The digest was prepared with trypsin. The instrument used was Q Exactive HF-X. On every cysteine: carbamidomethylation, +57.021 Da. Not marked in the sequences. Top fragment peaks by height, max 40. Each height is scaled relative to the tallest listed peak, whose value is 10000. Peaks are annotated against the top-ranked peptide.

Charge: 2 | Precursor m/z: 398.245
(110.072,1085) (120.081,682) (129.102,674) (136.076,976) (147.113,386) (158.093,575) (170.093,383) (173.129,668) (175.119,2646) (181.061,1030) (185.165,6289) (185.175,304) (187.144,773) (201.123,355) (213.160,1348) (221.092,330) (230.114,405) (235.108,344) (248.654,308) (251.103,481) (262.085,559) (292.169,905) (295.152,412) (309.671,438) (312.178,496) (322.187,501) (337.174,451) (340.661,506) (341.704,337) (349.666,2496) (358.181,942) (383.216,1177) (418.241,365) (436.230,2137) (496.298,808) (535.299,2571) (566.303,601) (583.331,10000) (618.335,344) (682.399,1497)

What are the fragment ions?
175.119: y(1)+ | 312.178: y(2)+ | 383.216: y(3)+ | 496.298: y(4)+ | 248.654: y(4)++ | 583.331: y(5)+ | 292.169: y(5)++ | 682.399: y(6)+ | 341.704: y(6)++ | 213.160: b(2)+ | 158.093: y(1)-NH3+ | 295.152: y(2)-NH3+ | 566.303: y(5)-NH3+ | 185.165: a(2)+ | 173.129: internal-SL-CO | 201.123: internal-SL | 322.187: internal-LAH | 110.072: immonium H

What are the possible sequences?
{"LVSLAHR": "99%"}

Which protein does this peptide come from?
Uncharacterized glycosyl hydrolase Rv3401 (Rv3401, P9WN13, Mycobacterium tuberculosis), residues 142 to 148.

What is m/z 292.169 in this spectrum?
It is y(5)++ at m/z 292.169: the last 5 residues (SLAHR), charge 2+.

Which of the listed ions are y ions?
y1, y2, y3, y4, y5 and y6.